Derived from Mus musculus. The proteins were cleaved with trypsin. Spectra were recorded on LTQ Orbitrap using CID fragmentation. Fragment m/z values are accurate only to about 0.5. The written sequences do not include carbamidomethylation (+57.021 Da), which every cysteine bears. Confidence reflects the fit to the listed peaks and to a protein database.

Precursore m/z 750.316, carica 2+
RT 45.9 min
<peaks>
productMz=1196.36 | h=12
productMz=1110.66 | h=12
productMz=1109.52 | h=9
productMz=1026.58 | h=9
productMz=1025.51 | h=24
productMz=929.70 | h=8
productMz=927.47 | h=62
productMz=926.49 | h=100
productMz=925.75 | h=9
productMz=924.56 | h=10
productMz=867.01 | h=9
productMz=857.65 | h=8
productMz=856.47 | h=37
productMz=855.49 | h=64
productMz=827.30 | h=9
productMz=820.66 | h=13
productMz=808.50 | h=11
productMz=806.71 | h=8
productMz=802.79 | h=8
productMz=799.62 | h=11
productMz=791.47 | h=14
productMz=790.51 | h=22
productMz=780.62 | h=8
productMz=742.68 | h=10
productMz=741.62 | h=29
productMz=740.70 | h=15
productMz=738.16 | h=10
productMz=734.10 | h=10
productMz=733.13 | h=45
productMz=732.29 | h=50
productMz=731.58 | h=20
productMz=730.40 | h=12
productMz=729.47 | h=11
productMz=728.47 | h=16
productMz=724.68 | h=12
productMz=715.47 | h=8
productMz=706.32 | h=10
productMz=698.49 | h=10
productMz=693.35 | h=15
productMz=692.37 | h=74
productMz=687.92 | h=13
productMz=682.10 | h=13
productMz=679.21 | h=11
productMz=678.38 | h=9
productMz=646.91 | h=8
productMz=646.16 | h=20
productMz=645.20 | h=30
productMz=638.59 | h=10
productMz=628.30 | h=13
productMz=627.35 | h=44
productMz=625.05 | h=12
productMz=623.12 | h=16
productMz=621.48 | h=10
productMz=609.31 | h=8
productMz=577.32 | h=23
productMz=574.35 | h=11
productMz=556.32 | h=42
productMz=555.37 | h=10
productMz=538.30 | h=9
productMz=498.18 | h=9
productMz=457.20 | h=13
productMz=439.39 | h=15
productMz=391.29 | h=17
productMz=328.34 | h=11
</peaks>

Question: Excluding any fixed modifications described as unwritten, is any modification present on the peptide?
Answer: No, none.

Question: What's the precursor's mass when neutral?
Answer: 1498.617 Da, where the mass equals 2 times (m/z − 1.00728).

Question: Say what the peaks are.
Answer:
mz,ion
391.29,y3
577.32,y4
692.37,y5
855.49,y6
926.49,y7
1025.51,y8
621.48,y10^2+
574.35,b5
645.20,b6
808.50,b7
1109.52,b9
457.20,b4-18
556.32,b5-18
627.35,b6-18
741.62,parent-18^2+
628.30,b6-18 M+1
693.35,y5 M+1
856.47,y6 M+1
927.47,y7 M+1
1026.58,y8 M+1

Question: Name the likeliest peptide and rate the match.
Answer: {"EESEVAYDWSER": "confident, 99%"}

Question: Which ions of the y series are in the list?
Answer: y3, y4, y5, y6, y7, y8 and y10.

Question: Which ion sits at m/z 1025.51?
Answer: m/z: 1025.51 | Ion: y8 | Description: the last 8 residues (VAYDWSER), charge 1+

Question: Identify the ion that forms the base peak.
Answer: The ion y7 gives the peak at m/z 926.49; it corresponds to the last 7 residues (AYDWSER), charge 1+.

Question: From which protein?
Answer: Dystonin (Dst, Q91ZU6), residues 719 to 730.